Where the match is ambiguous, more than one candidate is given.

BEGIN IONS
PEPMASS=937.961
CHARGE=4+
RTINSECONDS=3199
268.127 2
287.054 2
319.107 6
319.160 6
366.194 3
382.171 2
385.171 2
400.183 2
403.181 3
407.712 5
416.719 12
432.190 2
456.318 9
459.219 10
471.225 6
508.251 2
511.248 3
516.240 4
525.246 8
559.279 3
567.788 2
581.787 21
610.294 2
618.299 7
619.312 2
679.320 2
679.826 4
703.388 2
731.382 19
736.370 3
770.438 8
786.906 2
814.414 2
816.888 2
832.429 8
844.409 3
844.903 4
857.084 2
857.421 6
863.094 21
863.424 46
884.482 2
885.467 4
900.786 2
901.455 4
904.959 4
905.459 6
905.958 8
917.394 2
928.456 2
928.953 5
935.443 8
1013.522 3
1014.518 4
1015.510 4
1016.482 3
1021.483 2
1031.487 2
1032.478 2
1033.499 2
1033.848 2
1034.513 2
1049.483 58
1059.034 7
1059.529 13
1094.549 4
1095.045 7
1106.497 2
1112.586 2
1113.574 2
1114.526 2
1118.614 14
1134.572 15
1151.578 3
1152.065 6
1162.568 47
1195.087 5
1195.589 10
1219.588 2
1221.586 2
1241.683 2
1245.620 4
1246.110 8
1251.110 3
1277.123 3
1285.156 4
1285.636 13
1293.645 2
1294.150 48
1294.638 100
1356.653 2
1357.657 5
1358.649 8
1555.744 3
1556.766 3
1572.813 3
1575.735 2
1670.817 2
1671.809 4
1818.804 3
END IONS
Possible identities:
  RNAEFLTCNIPTSNASNNMVTTEKVENGQEPVIK (confidence 99%)
Chemical formula: C157H258N46O56S2
Calculated monoisotopic mass: 3747.8196 Da
Explained intensity: 61%
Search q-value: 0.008
Species: Homo sapiens
Observed mass: 3747.815 Da
Order taken from the database: R1-E4, N17-K24, G28-E30, P31-K34
Labelled peaks: 319.11 is int TCN; 366.19 is b6(2+); 400.18 is int PTSN; 407.71 is b7-18(2+); 416.72 is b7(2+); 432.19 is int LTCN; 456.32 is y4; 459.22 is b8-18(2+); 471.23 is b4; 516.24 is b9-18(2+); 525.25 is b9(2+); 581.79 is b10(2+); 618.30 is b5; 703.39 is a6; 731.38 is b6; 770.44 is y7; 814.41 is b7-18; 816.89 is b15(2+); 832.43 is b7; 863.09 is y24(3+); 863.42 is y24(3+)+i; 884.48 is y8; 900.79 is y25(3+); 935.44 is b8; 1013.52 is y9; 1015.51 is y18(2+); 1021.48 is a9; 1049.48 is b9; 1059.03 is y19(2+); 1059.53 is y19(2+)+i; 1094.55 is y20(2+); 1095.05 is y20(2+)+i; 1112.59 is y10; 1134.57 is a10; 1151.58 is y21(2+); 1162.57 is b10; 1195.09 is y22(2+); 1195.59 is y22(2+)+i; 1245.62 is y23(2+); 1285.64 is y24-17(2+); 1294.15 is y24(2+)

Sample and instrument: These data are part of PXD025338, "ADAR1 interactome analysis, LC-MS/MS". Sample: Homo sapiens. Sample details: strain: HEK-293T; material: cells. Proteins were digested with trypsin. Instrument: Q Exactive; fragmentation: HCD.